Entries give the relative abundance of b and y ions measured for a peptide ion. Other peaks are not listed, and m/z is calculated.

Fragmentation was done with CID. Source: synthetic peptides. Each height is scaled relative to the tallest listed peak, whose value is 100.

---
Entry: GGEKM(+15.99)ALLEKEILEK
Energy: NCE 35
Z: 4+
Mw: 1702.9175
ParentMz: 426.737
mz_array: [138.581, 147.113, 195.123, 244.093, 251.665, 260.115, 276.155, 295.634, 316.187, 334.534, 352.176, 358.527, 372.188, 372.229, 380.234, 389.239, 401.541, 439.236, 444.755, 444.920, 473.239, 476.930, 487.618, 501.298, 502.324, 519.223, 519.945, 530.632, 537.287, 549.639, 557.840, 590.260, 593.358, 601.808, 631.366, 658.350, 703.344, 714.892, 759.461, 779.413, 795.445, 816.428, 888.504, 945.471]
intensity_array: [1, 1, 1, 1, 1, 2, 1, 8, 1, 8, 25, 1, 4, 4, 3, 6, 2, 1, 10, 10, 1, 1, 5, 100, 63, 2, 2, 18, 1, 2, 7, 14, 7, 7, 1, 4, 4, 1, 1, 1, 1, 1, 1, 1]
assignment: ["y(2)^2", "y(1)", "y(3)^2", "b(3)", "y(4)^2", "b(5)^2", "y(2)", "b(6)^2", "y(5)^2", "y(8)^3", "b(7)^2", "b(10)^3", "b(4)", "y(9)^3", "y(6)^2", "y(3)", "b(11)^3", "b(12)^3", "y(7)^2", "y(11)^3", "b(9)^2", "b(13)^3", "y(12)^3", "y(8)^2", "y(4)", "b(5)", "b(14)^3", "y(13)^3", "b(10)^2", "y(14)^3", "y(9)^2", "b(6)", "y(10)^2", "b(11)^2", "y(5)", "b(12)^2", "b(7)", "b(13)^2", "y(6)", "b(14)^2", "y(13)^2", "b(8)", "y(7)", "b(9)"]

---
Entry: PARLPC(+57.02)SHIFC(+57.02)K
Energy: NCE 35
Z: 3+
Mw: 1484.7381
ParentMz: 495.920
mz_array: [147.113, 169.097, 219.645, 268.171, 284.152, 307.143, 325.198, 348.187, 352.681, 391.703, 396.197, 438.282, 454.212, 460.232, 516.774, 524.739, 535.335, 567.296, 581.281, 590.308, 659.331, 670.324, 694.850, 695.366, 704.355, 782.398, 791.387, 919.457, 951.418, 1032.541, 1048.470, 1179.609]
intensity_array: [7, 3, 2, 6, 2, 18, 8, 6, 29, 11, 12, 22, 51, 100, 45, 14, 6, 55, 7, 41, 11, 34, 37, 37, 21, 13, 15, 5, 1, 5, 1, 1]
assignment: ["y(1)", "b(2)", "b(4)^2", "b(5)^2", "y(4)^2", "y(2)", "b(3)", "b(6)^2", "y(5)^2", "b(7)^2", "y(6)^2", "b(4)", "y(3)", "b(8)^2", "b(9)^2", "y(8)^2", "b(5)", "y(4)", "y(9)^2", "b(10)^2", "y(10)^2", "b(11)^2", "y(11)^2", "b(6)", "y(5)", "b(7)", "y(6)", "b(8)", "y(7)", "b(9)", "y(8)", "b(10)"]

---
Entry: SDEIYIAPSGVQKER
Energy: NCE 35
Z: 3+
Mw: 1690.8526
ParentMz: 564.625
mz_array: [175.119, 203.066, 280.661, 304.162, 330.195, 332.109, 402.222, 432.257, 445.193, 450.749, 486.267, 542.809, 560.315, 608.256, 624.341, 659.383, 680.883, 694.856, 716.405, 721.340, 745.404, 759.378, 792.377, 802.918, 803.437, 889.430, 900.490, 971.527, 976.462, 1360.758]
intensity_array: [2, 6, 1, 1, 1, 19, 1, 1, 23, 13, 30, 44, 1, 9, 100, 1, 40, 1, 1, 7, 45, 1, 3, 1, 1, 1, 1, 1, 1, 1]
assignment: ["y(1)", "b(2)", "y(4)^2", "y(2)", "y(5)^2", "b(3)", "y(7)^2", "y(3)", "b(4)", "y(8)^2", "y(9)^2", "y(10)^2", "y(4)", "b(5)", "y(11)^2", "y(5)", "y(12)^2", "b(13)^2", "y(6)", "b(6)", "y(13)^2", "b(14)^2", "b(7)", "y(14)^2", "y(7)", "b(8)", "y(8)", "y(9)", "b(9)", "y(12)"]

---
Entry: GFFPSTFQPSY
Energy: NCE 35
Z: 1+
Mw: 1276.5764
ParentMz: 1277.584
mz_array: [366.166, 449.218, 494.225, 536.250, 637.298, 641.293, 742.341, 784.366, 829.373, 912.425, 926.425, 1009.478, 1073.494, 1096.510, 1220.562]
intensity_array: [3, 1, 12, 2, 6, 3, 3, 12, 1, 100, 93, 6, 42, 18, 1]
assignment: ["y(3)", "b(4)", "y(4)", "b(5)", "b(6)", "y(5)", "y(6)", "b(7)", "y(7)", "b(8)", "y(8)", "b(9)", "y(9)", "b(10)", "y(10)"]

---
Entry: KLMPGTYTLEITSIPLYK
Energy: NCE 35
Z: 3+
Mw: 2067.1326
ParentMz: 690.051
mz_array: [212.134, 242.186, 260.660, 264.154, 310.176, 317.202, 373.227, 396.210, 411.242, 423.260, 446.733, 467.784, 470.280, 503.276, 520.313, 527.301, 532.305, 567.797, 588.847, 624.339, 628.349, 633.397, 674.863, 718.379, 720.429, 771.427, 774.921, 791.412, 821.477, 823.447, 879.989, 892.460, 934.561, 961.521, 970.526, 1005.544, 1063.603, 1134.586, 1176.688, 1247.670, 1277.735, 1348.718, 1548.834]
intensity_array: [2, 2, 4, 1, 7, 2, 29, 2, 8, 4, 7, 7, 1, 9, 100, 3, 8, 26, 10, 43, 6, 65, 61, 28, 56, 2, 77, 1, 59, 11, 4, 19, 29, 26, 2, 11, 7, 14, 3, 2, 1, 1, 1]
assignment: ["y(3)^2", "b(2)", "y(4)^2", "b(5)^2", "y(2)", "y(5)^2", "b(3)", "b(7)^2", "y(7)^2", "y(3)", "b(8)^2", "y(8)^2", "b(4)", "b(9)^2", "y(4)", "b(5)", "y(9)^2", "b(10)^2", "y(10)^2", "b(11)^2", "b(6)", "y(5)", "b(12)^2", "b(13)^2", "y(6)", "y(13)^2", "b(14)^2", "b(7)", "y(7)", "b(15)^2", "b(16)^2", "b(8)", "y(8)", "b(17)^2", "y(17)^2", "b(9)", "y(9)", "b(10)", "y(10)", "b(11)", "y(11)", "b(12)", "b(14)"]

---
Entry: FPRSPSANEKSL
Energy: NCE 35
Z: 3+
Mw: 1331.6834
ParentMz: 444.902
mz_array: [132.102, 174.118, 201.118, 219.134, 238.639, 245.128, 293.161, 295.661, 331.179, 336.677, 347.229, 372.195, 374.695, 401.230, 423.222, 429.217, 466.738, 476.271, 488.262, 493.738, 544.788, 557.786, 590.314, 593.315, 601.302, 661.352, 672.346, 743.383, 748.384, 845.436, 857.426, 932.468, 986.469, 1114.564]
intensity_array: [1, 1, 5, 8, 1, 3, 3, 8, 7, 22, 9, 20, 1, 8, 9, 11, 1, 17, 3, 6, 16, 15, 38, 100, 16, 14, 9, 8, 3, 1, 1, 1, 3, 1]
assignment: ["y(1)", "y(3)^2", "b(3)^2", "y(2)", "y(4)^2", "b(2)", "b(5)^2", "y(5)^2", "y(6)^2", "b(6)^2", "y(3)", "b(7)^2", "y(7)^2", "b(3)", "y(8)^2", "b(8)^2", "y(9)^2", "y(4)", "b(4)", "b(9)^2", "y(10)^2", "b(10)^2", "y(5)", "y(11)^2", "b(11)^2", "y(6)", "b(6)", "b(7)", "y(7)", "y(8)", "b(8)", "y(9)", "b(9)", "b(10)"]

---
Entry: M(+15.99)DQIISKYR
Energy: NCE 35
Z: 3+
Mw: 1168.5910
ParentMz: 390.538
mz_array: [169.595, 175.119, 233.642, 263.070, 277.158, 333.700, 338.182, 390.242, 391.128, 454.272, 466.277, 498.247, 504.212, 511.785, 553.309, 617.296, 666.393, 704.328, 779.477, 832.423]
intensity_array: [1, 7, 11, 14, 88, 100, 35, 1, 1, 55, 12, 1, 21, 86, 61, 3, 9, 1, 1, 1]
assignment: ["y(2)^2", "y(1)", "y(3)^2", "b(2)", "y(4)^2", "y(5)^2", "y(2)", "y(6)^2", "b(3)", "y(7)^2", "y(3)", "b(8)^2", "b(4)", "y(8)^2", "y(4)", "b(5)", "y(5)", "b(6)", "y(6)", "b(7)"]

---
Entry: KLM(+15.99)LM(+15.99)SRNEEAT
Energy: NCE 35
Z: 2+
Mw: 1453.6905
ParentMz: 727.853
mz_array: [242.186, 320.145, 360.170, 368.690, 389.222, 446.741, 449.188, 477.203, 502.306, 503.762, 533.745, 563.231, 568.284, 607.263, 632.805, 649.341, 663.805, 668.323, 719.332, 736.373, 806.364, 892.474, 953.399, 1006.517, 1066.483, 1135.560, 1213.519, 1264.602, 1326.603, 1335.640]
intensity_array: [3, 1, 1, 1, 3, 1, 1, 1, 4, 4, 1, 2, 13, 2, 40, 3, 100, 64, 5, 9, 21, 4, 12, 3, 14, 2, 11, 2, 10, 1]
assignment: ["b(2)", "y(3)", "y(6)^2", "b(6)^2", "b(3)", "b(7)^2", "y(4)", "y(8)^2", "b(4)", "b(8)^2", "y(9)^2", "y(5)", "b(9)^2", "y(10)^2", "b(10)^2", "b(5)", "y(11)^2", "b(11)^2", "y(6)", "b(6)", "y(7)", "b(7)", "y(8)", "b(8)", "y(9)", "b(9)", "y(10)", "b(10)", "y(11)", "b(11)"]

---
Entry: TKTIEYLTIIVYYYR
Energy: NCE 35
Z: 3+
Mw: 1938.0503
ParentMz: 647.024
mz_array: [230.150, 251.126, 287.166, 331.198, 332.658, 338.182, 382.192, 425.239, 438.734, 444.282, 475.763, 495.276, 501.246, 532.305, 545.800, 573.324, 588.847, 602.342, 638.382, 664.309, 719.913, 736.388, 763.377, 801.445, 849.472, 855.461, 876.461, 882.977, 919.509, 950.519, 989.545, 1063.603, 1090.593, 1176.688, 1203.677, 1275.756]
intensity_array: [4, 1, 1, 1, 2, 16, 6, 2, 8, 2, 4, 6, 43, 21, 6, 10, 56, 9, 66, 100, 35, 9, 66, 22, 7, 3, 35, 10, 1, 8, 4, 19, 3, 7, 1, 2]
assignment: ["b(2)", "y(3)^2", "b(5)^2", "b(3)", "y(4)^2", "y(2)", "y(5)^2", "b(7)^2", "y(6)^2", "b(4)", "b(8)^2", "y(7)^2", "y(3)", "b(9)^2", "y(8)^2", "b(5)", "b(10)^2", "y(9)^2", "b(11)^2", "y(4)", "b(12)^2", "b(6)", "y(5)", "b(13)^2", "b(7)", "y(13)^2", "y(6)", "b(14)^2", "y(14)^2", "b(8)", "y(7)", "b(9)", "y(8)", "b(10)", "y(9)", "b(11)"]

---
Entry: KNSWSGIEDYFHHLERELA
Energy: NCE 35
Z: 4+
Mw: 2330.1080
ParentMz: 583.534
mz_array: [203.139, 243.145, 244.645, 302.148, 309.166, 330.177, 332.182, 335.514, 365.708, 384.537, 387.201, 434.238, 438.891, 451.722, 477.233, 488.283, 502.767, 509.235, 516.257, 520.248, 572.271, 576.301, 603.289, 605.960, 615.285, 617.325, 657.833, 660.310, 664.301, 667.318, 667.987, 696.997, 715.347, 730.409, 732.831, 748.027, 773.394, 779.868, 801.360, 836.410, 864.921, 867.468, 902.437, 908.437, 922.424, 1000.474, 1001.476, 1004.527, 1017.464, 1044.992, 1121.537, 1151.596, 1180.527, 1314.659, 1327.595, 1429.686, 1464.654]
intensity_array: [1, 1, 1, 1, 1, 1, 1, 1, 1, 1, 2, 2, 4, 1, 6, 2, 6, 1, 3, 1, 1, 1, 3, 4, 1, 2, 8, 28, 1, 1, 2, 3, 56, 3, 1, 2, 15, 100, 2, 6, 10, 4, 1, 7, 1, 1, 2, 1, 1, 1, 1, 1, 1, 1, 1, 1, 1]
assignment: ["y(2)", "b(2)", "y(4)^2", "b(5)^2", "y(5)^2", "b(3)", "y(3)", "y(8)^3", "y(6)^2", "y(9)^3", "b(7)^2", "y(7)^2", "y(10)^3", "b(8)^2", "y(11)^3", "y(4)", "y(8)^2", "b(9)^2", "b(4)", "y(12)^3", "b(14)^3", "y(9)^2", "b(5)", "y(15)^3", "b(15)^3", "y(5)", "y(10)^2", "b(6)", "b(11)^2", "b(16)^3", "y(16)^3", "y(17)^3", "y(11)^2", "y(6)", "b(12)^2", "b(18)^3", "b(7)", "y(12)^2", "b(13)^2", "y(13)^2", "y(14)^2", "y(7)", "b(8)", "y(15)^2", "b(15)^2", "b(16)^2", "y(16)^2", "y(8)", "b(9)", "y(17)^2", "b(18)^2", "y(9)", "b(10)", "y(10)", "b(11)", "y(11)", "b(12)"]